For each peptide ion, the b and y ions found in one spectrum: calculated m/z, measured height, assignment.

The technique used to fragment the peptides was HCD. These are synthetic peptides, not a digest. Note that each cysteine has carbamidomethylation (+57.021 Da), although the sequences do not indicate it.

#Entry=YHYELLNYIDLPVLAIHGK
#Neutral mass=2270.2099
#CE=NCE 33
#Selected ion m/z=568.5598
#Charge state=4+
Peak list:
mz=147.113 | y=5 | ion=y1
mz=204.134 | y=11 | ion=y2
mz=301.130 | y=46 | ion=b2
mz=319.703 | y=5 | ion=y6(2+)
mz=341.193 | y=38 | ion=y3
mz=353.663 | y=4 | ion=b5(2+)
mz=410.205 | y=3 | ion=b6(2+)
mz=417.763 | y=90 | ion=y8(2+)
mz=454.277 | y=15 | ion=y4
mz=464.193 | y=20 | ion=b3
mz=474.305 | y=11 | ion=y9(2+)
mz=525.314 | y=37 | ion=y5
mz=531.819 | y=7 | ion=y10(2+)
mz=588.361 | y=4 | ion=y11(2+)
mz=593.235 | y=45 | ion=b4
mz=638.398 | y=65 | ion=y6
mz=706.320 | y=76 | ion=b5
mz=737.467 | y=24 | ion=y7
mz=819.404 | y=27 | ion=b6
mz=834.520 | y=100 | ion=y8
mz=933.446 | y=33 | ion=b7
mz=947.604 | y=6 | ion=y9
mz=1062.631 | y=23 | ion=y10
mz=1096.510 | y=11 | ion=b8
mz=1175.715 | y=6 | ion=y11
mz=1324.621 | y=5 | ion=b10

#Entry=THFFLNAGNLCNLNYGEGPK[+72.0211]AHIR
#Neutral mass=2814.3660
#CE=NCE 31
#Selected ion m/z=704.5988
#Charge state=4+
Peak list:
mz=175.119 | y=47 | ion=y1
mz=213.135 | y=1 | ion=y3(2+)
mz=239.114 | y=83 | ion=b2
mz=248.653 | y=2 | ion=y4(2+)
mz=288.203 | y=38 | ion=y2
mz=323.671 | y=4 | ion=b5(2+)
mz=380.692 | y=14 | ion=b6(2+)
mz=386.182 | y=32 | ion=b3
mz=397.238 | y=58 | ion=y6(2+)
mz=416.211 | y=26 | ion=b7(2+)
mz=425.262 | y=53 | ion=y3
mz=425.748 | y=31 | ion=y7(2+)
mz=476.253 | y=11 | ion=y12(3+)
mz=490.270 | y=5 | ion=y8(2+)
mz=496.299 | y=20 | ion=y4
mz=501.743 | y=33 | ion=b9(2+)
mz=518.780 | y=19 | ion=y9(2+)
mz=533.251 | y=27 | ion=b4
mz=558.285 | y=31 | ion=b10(2+)
mz=600.312 | y=28 | ion=y10(2+)
mz=646.335 | y=47 | ion=b5
mz=657.333 | y=86 | ion=y11(2+)
mz=713.875 | y=2 | ion=y12(2+)
mz=760.378 | y=35 | ion=b6
mz=770.897 | y=29 | ion=y13(2+)
mz=793.468 | y=29 | ion=y6
mz=831.415 | y=27 | ion=b7
mz=850.489 | y=92 | ion=y7
mz=888.436 | y=19 | ion=b8
mz=907.454 | y=5 | ion=y15(2+)
mz=979.532 | y=19 | ion=y8
mz=992.987 | y=14 | ion=y17(2+)
mz=1002.479 | y=79 | ion=b9
mz=1028.505 | y=4 | ion=y18(2+)
mz=1036.553 | y=100 | ion=y9
mz=1115.563 | y=12 | ion=b10
mz=1199.617 | y=14 | ion=y10
mz=1313.660 | y=19 | ion=y11
mz=1426.744 | y=12 | ion=y12

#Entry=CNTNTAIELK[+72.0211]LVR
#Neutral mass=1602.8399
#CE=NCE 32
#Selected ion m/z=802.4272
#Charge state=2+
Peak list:
mz=175.119 | y=68 | ion=y1
mz=274.187 | y=25 | ion=y2
mz=387.271 | y=39 | ion=y3
mz=415.261 | y=2 | ion=y6(2+)
mz=471.803 | y=2 | ion=y7(2+)
mz=587.388 | y=37 | ion=y4
mz=700.472 | y=37 | ion=y5
mz=829.514 | y=100 | ion=y6
mz=942.598 | y=82 | ion=y7
mz=1013.635 | y=90 | ion=y8
mz=1114.683 | y=62 | ion=y9
mz=1228.726 | y=54 | ion=y10
mz=1329.774 | y=36 | ion=y11
mz=1443.817 | y=2 | ion=y12

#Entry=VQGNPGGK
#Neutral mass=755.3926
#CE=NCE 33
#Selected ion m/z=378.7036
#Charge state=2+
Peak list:
mz=147.113 | y=39 | ion=y1
mz=204.134 | y=44 | ion=y2
mz=228.134 | y=88 | ion=b2
mz=236.629 | y=4 | ion=y5(2+)
mz=261.156 | y=92 | ion=y3
mz=285.156 | y=9 | ion=b3
mz=358.208 | y=9 | ion=y4
mz=472.251 | y=100 | ion=y5
mz=529.273 | y=18 | ion=y6
mz=610.294 | y=5 | ion=b7

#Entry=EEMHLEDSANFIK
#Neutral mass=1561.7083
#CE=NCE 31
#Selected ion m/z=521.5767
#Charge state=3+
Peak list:
mz=147.113 | y=55 | ion=y1
mz=204.136 | y=1 | ion=y3(2+)
mz=259.092 | y=2 | ion=b2
mz=260.197 | y=32 | ion=y2
mz=261.158 | y=11 | ion=y4(2+)
mz=264.100 | y=1 | ion=b4(2+)
mz=296.676 | y=1 | ion=y5(2+)
mz=320.642 | y=1 | ion=b5(2+)
mz=340.192 | y=2 | ion=y6(2+)
mz=390.133 | y=1 | ion=b3
mz=397.706 | y=1 | ion=y7(2+)
mz=407.265 | y=19 | ion=y3
mz=521.308 | y=100 | ion=y4
mz=527.192 | y=2 | ion=b4
mz=578.732 | y=1 | ion=b10(2+)
mz=587.299 | y=9 | ion=y10(2+)
mz=592.345 | y=37 | ion=y5
mz=640.276 | y=2 | ion=b5
mz=652.819 | y=12 | ion=y11(2+)
mz=679.377 | y=32 | ion=y6
mz=717.340 | y=3 | ion=y12(2+)
mz=769.319 | y=3 | ion=b6
mz=794.404 | y=31 | ion=y7
mz=884.345 | y=2 | ion=b7
mz=923.447 | y=7 | ion=y8
mz=971.378 | y=1 | ion=b8
mz=1036.531 | y=10 | ion=y9
mz=1042.415 | y=1 | ion=b9
mz=1156.458 | y=1 | ion=b10
mz=1173.590 | y=1 | ion=y10

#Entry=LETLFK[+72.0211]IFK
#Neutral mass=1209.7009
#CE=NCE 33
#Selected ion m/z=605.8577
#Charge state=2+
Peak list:
mz=147.113 | y=32 | ion=y1
mz=243.134 | y=71 | ion=b2
mz=294.181 | y=39 | ion=y2
mz=344.182 | y=21 | ion=b3
mz=407.265 | y=24 | ion=y3
mz=607.381 | y=33 | ion=y4
mz=754.450 | y=68 | ion=y5
mz=867.534 | y=31 | ion=y6
mz=968.582 | y=100 | ion=y7
mz=1097.624 | y=22 | ion=y8

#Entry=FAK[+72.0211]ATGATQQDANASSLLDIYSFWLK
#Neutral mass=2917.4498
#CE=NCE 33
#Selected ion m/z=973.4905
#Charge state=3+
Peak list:
mz=147.113 | y=53 | ion=y1
mz=219.113 | y=18 | ion=b2
mz=260.197 | y=42 | ion=y2
mz=419.229 | y=100 | ion=b3
mz=446.276 | y=47 | ion=y3
mz=490.266 | y=31 | ion=b4
mz=591.314 | y=17 | ion=b5
mz=593.345 | y=29 | ion=y4
mz=680.377 | y=43 | ion=y5
mz=719.372 | y=30 | ion=b7
mz=724.344 | y=21 | ion=b14(2+)
mz=843.440 | y=55 | ion=y6
mz=956.524 | y=33 | ion=y7
mz=1071.551 | y=74 | ion=y8
mz=1184.635 | y=77 | ion=y9
mz=1297.719 | y=35 | ion=y10
mz=1384.751 | y=34 | ion=y11
mz=1471.783 | y=44 | ion=y12
mz=1542.820 | y=22 | ion=y13

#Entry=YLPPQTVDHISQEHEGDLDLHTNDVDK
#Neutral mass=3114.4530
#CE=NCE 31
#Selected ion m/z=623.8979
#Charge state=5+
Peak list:
mz=147.113 | y=54 | ion=y1
mz=262.140 | y=35 | ion=y2
mz=277.155 | y=56 | ion=b2
mz=346.167 | y=4 | ion=y6(2+)
mz=361.208 | y=21 | ion=y3
mz=414.696 | y=36 | ion=y7(2+)
mz=447.881 | y=1 | ion=y12(3+)
mz=471.238 | y=100 | ion=y8(2+)
mz=476.235 | y=1 | ion=y4
mz=528.751 | y=9 | ion=y9(2+)
mz=536.581 | y=2 | ion=y14(3+)
mz=582.806 | y=3 | ion=b10(2+)
mz=585.293 | y=11 | ion=y10(2+)
mz=590.278 | y=9 | ion=y5
mz=592.285 | y=7 | ion=b15(3+)
mz=651.292 | y=13 | ion=y17(3+)
mz=671.318 | y=22 | ion=y12(2+)
mz=687.329 | y=14 | ion=b18(3+)
mz=688.987 | y=5 | ion=y18(3+)
mz=691.326 | y=56 | ion=y6
mz=735.839 | y=8 | ion=y13(2+)
mz=773.016 | y=3 | ion=y20(3+)
mz=804.368 | y=14 | ion=y14(2+)
mz=823.402 | y=7 | ion=b14(2+)
mz=828.385 | y=12 | ion=y7
mz=839.721 | y=5 | ion=y22(3+)
mz=868.890 | y=2 | ion=y15(2+)
mz=882.407 | y=1 | ion=y23(3+)
mz=914.758 | y=17 | ion=y24(3+)
mz=976.435 | y=13 | ion=y17(2+)
mz=990.456 | y=1 | ion=b26(3+)
mz=1032.977 | y=2 | ion=y18(2+)
mz=1056.496 | y=3 | ion=y9
mz=1341.628 | y=1 | ion=y12
mz=1427.668 | y=3 | ion=b25(2+)
mz=1470.671 | y=1 | ion=y13

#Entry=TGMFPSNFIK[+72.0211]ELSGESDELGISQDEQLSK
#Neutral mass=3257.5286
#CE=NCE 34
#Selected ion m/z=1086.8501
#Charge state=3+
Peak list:
mz=147.113 | y=26 | ion=y1
mz=234.145 | y=31 | ion=y2
mz=290.117 | y=34 | ion=b3
mz=347.229 | y=45 | ion=y3
mz=475.287 | y=20 | ion=y4
mz=719.357 | y=23 | ion=y6
mz=719.358 | y=23 | ion=b12(2+)
mz=847.416 | y=15 | ion=y7
mz=934.448 | y=100 | ion=y8
mz=995.466 | y=14 | ion=b9
mz=1047.532 | y=24 | ion=y9
mz=1104.553 | y=79 | ion=y10
mz=1217.637 | y=29 | ion=y11